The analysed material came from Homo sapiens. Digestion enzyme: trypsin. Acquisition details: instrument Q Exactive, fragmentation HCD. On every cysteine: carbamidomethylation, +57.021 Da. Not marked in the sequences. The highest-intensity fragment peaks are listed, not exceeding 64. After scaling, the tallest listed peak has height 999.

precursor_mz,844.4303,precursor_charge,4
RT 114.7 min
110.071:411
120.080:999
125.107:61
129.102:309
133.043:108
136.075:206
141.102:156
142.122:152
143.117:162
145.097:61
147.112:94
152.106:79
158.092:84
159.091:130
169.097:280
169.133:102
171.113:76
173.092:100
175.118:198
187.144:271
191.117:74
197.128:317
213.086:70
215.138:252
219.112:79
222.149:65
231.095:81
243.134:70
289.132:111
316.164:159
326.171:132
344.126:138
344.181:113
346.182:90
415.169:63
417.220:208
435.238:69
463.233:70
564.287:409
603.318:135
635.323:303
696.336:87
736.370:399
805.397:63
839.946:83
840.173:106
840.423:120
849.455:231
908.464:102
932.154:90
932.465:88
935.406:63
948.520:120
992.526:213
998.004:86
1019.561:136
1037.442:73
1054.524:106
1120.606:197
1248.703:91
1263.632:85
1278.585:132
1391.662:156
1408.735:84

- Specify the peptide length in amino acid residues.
  The peptide is 29 residues long.

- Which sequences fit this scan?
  {"LTELMFEHYNIPAFFLCKTAVLTAFANGR": 0.99}

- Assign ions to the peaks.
  110.071 imm(H) | 120.080 imm(F) | 133.043 imm(C(cam)) | 136.075 imm(Y) | 141.102 internal PA-CO | 143.117 internal AV-CO | 145.097 internal TA-CO | 158.092 y_1-NH3 | 169.097 internal PA | 171.113 internal AV | 173.092 internal TA | 175.118 y_1 | 187.144 a_2 | 191.117 internal AF-CO | 197.128 b_2-H2O | 213.086 internal TE-H2O | 215.138 b_2 | 219.112 internal AF | 231.095 internal TE | 243.134 internal EL | 289.132 internal CK | 316.164 internal PAF | 326.171 b_3-H2O | 344.181 b_3 | 346.182 y_3 | 415.169 internal HYN | 417.220 y_4 | 463.233 internal PAFF | 564.287 y_5 | 635.323 y_6 | 696.336 b_11 2+ | 736.370 y_7 | 840.173 precursor-NH3 4+ | 840.423 precursor-NH3 4+ iso1 | 849.455 y_8 | 948.520 y_9 | 992.526 y_18 2+ | 1019.561 y_10 | 1120.606 y_11 | 1248.703 y_12 | 1263.632 b_21 2+ | 1278.585 b_10 | 1391.662 b_11 | 1408.735 y_13